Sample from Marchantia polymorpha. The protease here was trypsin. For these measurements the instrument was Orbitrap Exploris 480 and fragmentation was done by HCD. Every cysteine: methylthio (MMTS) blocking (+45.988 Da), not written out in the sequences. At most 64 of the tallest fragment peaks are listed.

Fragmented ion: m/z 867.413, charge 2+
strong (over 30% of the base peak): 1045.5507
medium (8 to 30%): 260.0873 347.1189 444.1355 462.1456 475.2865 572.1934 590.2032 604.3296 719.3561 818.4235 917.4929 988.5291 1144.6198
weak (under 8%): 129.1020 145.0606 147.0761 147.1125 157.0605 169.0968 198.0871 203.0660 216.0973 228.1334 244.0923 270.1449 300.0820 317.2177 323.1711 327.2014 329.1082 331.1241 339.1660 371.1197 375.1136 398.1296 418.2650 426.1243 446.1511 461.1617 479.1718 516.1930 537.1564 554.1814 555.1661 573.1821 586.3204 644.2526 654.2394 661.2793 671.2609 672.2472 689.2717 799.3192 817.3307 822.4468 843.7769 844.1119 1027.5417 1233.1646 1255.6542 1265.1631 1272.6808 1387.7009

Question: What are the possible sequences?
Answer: SGDSDQVGAVVDEGTGLK (prob. 99%)

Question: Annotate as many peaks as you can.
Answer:
129.10,y1-H2O
145.06,b2
147.11,y1
198.09,internal GTG-H2O
203.07,internal DS
216.10,internal GTG
228.13,internal QV
244.09,internal DQ
260.09,b3
317.22,y3
327.20,internal VGAV
329.11,b4-H2O
331.12,internal SDQ
347.12,b4
375.11,internal GDSD
418.27,y4
444.14,b5-H2O
446.15,internal DSDQ
462.15,b5
475.29,y5
572.19,b6-H2O
573.18,b6-NH3
586.32,y6-H2O
590.20,b6
604.33,y6
661.28,a7
671.26,b7-H2O
672.25,b7-NH3
689.27,b7
719.36,y7
799.32,b9-H2O
817.33,b9
818.42,y8
917.49,y9
988.53,y10
1027.54,y11-H2O
1045.55,y11
1144.62,y12
1255.65,y13-NH3
1272.68,y13
1387.70,y14

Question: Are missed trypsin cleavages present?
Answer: Count: 0.

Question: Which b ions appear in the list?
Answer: b2, b3, b4, b5, b6, b7 and b9.